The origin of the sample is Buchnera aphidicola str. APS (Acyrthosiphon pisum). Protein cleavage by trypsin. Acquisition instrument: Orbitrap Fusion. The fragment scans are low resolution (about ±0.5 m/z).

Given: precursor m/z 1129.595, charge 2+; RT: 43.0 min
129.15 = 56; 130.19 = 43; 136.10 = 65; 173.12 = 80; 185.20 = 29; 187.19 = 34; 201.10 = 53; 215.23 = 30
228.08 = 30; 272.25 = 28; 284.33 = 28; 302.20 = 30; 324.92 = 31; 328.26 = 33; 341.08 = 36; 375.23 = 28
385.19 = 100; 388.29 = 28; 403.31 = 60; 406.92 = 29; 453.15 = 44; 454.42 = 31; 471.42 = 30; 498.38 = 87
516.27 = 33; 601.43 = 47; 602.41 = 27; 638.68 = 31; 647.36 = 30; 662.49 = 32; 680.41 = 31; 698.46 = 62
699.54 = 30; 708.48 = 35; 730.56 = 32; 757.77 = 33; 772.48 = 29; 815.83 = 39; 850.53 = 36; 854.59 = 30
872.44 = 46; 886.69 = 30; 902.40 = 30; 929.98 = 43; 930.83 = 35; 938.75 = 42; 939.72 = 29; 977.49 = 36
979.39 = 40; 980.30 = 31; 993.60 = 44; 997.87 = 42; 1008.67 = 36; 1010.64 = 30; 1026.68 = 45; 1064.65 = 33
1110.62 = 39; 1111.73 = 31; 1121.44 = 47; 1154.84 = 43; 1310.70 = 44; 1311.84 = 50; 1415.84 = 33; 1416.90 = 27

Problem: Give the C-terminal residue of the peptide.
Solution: The residue is lysine (K).

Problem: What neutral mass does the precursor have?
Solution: With 1.00728 as the proton mass, (m/z − 1.00728) × 2 = 2257.175 Da.

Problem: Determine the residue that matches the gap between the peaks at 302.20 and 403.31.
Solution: With a residue mass of 101.05, threonine (T) matches the gap of 101.11.

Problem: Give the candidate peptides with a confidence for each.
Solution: MGITILDVNFQTARPPEEVK
Posterior probability: 99%
Close rivals: n/a

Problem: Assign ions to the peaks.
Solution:
  129.15 y1-H2O
  284.33 b3-H2O
  302.20 b3
  375.23 y3
  403.31 b4
  498.38 b5-H2O
  516.27 b5
  601.43 y5
  698.46 y6
  699.54 y6 M+1
  708.48 y12++
  854.59 y7
  979.39 y17++
  1026.68 y9
  1154.84 y10
  1415.84 y12
  1416.90 y12 M+1

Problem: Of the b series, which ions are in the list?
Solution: b3, b4 and b5.

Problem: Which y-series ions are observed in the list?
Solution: y3, y5, y6, y7, y9, y10, y12 and y17.

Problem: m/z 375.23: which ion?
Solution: m/z 375.23 is assigned as y3, that is, the last 3 residues (EVK), charge 1+.